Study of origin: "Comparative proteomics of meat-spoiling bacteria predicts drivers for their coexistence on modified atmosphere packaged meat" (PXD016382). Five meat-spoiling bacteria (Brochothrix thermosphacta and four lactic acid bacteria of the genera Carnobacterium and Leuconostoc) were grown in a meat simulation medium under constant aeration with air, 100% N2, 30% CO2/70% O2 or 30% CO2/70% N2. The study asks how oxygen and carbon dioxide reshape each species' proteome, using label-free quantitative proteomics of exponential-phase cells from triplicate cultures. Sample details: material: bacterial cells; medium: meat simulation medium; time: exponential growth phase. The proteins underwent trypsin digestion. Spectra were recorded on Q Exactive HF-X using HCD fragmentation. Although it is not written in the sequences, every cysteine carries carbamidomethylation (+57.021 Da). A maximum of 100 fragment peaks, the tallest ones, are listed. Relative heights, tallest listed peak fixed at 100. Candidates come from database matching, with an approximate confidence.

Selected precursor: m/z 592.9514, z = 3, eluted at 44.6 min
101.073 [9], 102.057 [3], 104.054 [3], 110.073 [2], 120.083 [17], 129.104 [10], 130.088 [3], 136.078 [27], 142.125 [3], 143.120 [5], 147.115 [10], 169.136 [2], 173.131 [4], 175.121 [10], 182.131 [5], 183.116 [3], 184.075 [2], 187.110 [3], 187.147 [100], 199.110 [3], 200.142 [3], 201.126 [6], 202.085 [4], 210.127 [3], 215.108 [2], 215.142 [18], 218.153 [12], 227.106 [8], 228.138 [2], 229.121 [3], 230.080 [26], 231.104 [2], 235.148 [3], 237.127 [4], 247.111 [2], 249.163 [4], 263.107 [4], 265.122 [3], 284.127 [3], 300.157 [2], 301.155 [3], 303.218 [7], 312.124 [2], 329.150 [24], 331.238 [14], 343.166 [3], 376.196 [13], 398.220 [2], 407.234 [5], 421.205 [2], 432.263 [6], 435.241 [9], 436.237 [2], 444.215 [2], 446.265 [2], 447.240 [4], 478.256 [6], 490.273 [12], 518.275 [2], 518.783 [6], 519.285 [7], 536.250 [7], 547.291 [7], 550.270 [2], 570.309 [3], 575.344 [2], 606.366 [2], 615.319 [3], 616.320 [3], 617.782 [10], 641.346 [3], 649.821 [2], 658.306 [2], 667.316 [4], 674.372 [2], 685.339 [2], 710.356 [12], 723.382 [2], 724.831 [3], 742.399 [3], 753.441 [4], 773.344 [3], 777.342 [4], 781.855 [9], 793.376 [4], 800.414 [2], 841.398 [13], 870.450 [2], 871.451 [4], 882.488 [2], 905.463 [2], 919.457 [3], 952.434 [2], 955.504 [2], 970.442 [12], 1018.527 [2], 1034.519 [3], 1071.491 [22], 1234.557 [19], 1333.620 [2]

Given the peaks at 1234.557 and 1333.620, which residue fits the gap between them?
Spacing 99.063 -> valine (V), residue mass 99.068.

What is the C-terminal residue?
R = arginine.

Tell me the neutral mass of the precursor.
1775.832 Da. Working: subtract the proton mass 1.00728 from the m/z, then multiply by 3.

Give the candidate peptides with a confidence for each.
TLNDVYTEMYDEKR
Certainty: 0.99
Next best: -

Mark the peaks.
102.057 = Imm-E, 104.054 = Imm-M, 136.078 = Imm-Y, 175.121 = y1, 187.147 = a2, 200.142 = LN-CO internal, 202.085 = ND-CO internal, 215.142 = b2, 228.138 = LN internal, 230.080 = ND internal, 237.127 = YT-CO internal, 247.111 = YT-H2O internal, 265.122 = YT internal, 303.218 = y2, 329.150 = NDV internal, 343.166 = LND internal, 421.205 = y6++, 432.263 = y3, 444.215 = b4, 536.250 = y8++, 547.291 = y4, 617.782 = y9++, 658.306 = y10-H2O++, 667.316 = y10++, 710.356 = y5, 724.831 = y11++, 773.344 = y12-NH3++, 781.855 = y12++, 841.398 = y6, 952.434 = y7-H2O, 970.442 = y7, 1071.491 = y8, 1234.557 = y9, 1333.620 = y10

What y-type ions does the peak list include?
y1, y2, y3, y4, y5, y6, y7, y8, y9, y10, y11 and y12.

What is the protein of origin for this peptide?
DUF1507 domain-containing protein (CKN69_11195, A0A2R8A1F9, Carnobacterium divergens), residues 79 to 92.

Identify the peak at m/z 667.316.
m/z 667.316: y10++, the last 10 residues (VYTEMYDEKR), charge 2+.

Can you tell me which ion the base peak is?
That peak, m/z 187.147, is a2: the first 2 residues (TL), charge 1+, minus CO.